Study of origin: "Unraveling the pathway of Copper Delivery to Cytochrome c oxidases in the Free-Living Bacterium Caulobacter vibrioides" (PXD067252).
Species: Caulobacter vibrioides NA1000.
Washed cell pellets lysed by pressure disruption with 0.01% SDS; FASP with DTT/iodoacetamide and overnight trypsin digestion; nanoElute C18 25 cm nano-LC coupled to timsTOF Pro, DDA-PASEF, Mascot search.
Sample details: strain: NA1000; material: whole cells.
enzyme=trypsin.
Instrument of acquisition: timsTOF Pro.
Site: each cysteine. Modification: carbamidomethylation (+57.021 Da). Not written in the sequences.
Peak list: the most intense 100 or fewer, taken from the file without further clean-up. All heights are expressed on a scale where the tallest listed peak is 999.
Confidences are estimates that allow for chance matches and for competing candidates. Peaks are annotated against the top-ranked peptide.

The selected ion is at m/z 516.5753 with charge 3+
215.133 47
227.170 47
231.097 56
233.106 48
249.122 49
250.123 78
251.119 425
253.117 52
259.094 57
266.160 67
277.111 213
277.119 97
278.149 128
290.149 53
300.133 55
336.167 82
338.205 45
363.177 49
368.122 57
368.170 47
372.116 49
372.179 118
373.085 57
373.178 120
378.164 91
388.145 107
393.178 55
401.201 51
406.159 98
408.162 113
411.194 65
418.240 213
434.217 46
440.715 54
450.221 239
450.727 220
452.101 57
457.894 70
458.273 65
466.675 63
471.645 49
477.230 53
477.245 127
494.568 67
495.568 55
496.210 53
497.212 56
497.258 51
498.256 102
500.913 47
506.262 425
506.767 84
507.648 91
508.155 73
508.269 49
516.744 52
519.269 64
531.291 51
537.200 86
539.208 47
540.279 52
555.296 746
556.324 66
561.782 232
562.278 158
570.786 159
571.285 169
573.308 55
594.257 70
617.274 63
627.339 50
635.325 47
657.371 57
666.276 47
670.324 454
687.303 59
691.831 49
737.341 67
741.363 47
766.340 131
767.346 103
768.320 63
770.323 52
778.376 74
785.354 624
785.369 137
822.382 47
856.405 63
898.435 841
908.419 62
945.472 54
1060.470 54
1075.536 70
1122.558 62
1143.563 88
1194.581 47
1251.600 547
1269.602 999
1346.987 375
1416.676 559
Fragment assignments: y2 at 290.149, y3 at 418.240, y4 at 555.296, y4++ at 278.149, y5 at 670.324, y6 at 785.354, y6++ at 393.178, y7 at 898.435, y8++ at 506.262, y9++ at 570.786, y10 at 1269.602, y11 at 1416.676, b3 at 408.162, b4 at 537.200, b11++ at 687.303, y6-NH3 at 768.320, y7-H2O++ at 440.715, y8-H2O++ at 497.258, y9-H2O at 1122.558, y9-H2O++ at 561.782, y10-H2O at 1251.600, a2 at 251.119, internal-FE-CO at 249.122, internal-HK at 266.160, internal-FE at 277.119, internal-DDH at 368.122, internal-FEE at 406.159, internal-DDHK at 496.210, y8++ M+1 at 506.767, y9++ M+1 at 571.285
First choice: MFEEILDDHKDR
Posterior probability: 99%
Modified residues: none; Theoretical neutral mass: 1546.7086 Da; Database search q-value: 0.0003; Protein's organism: Caulobacter vibrioides; Neutral mass: 1546.704 Da; Specificity: one end was not made by the enzyme; Order not fixed by the main ion series: none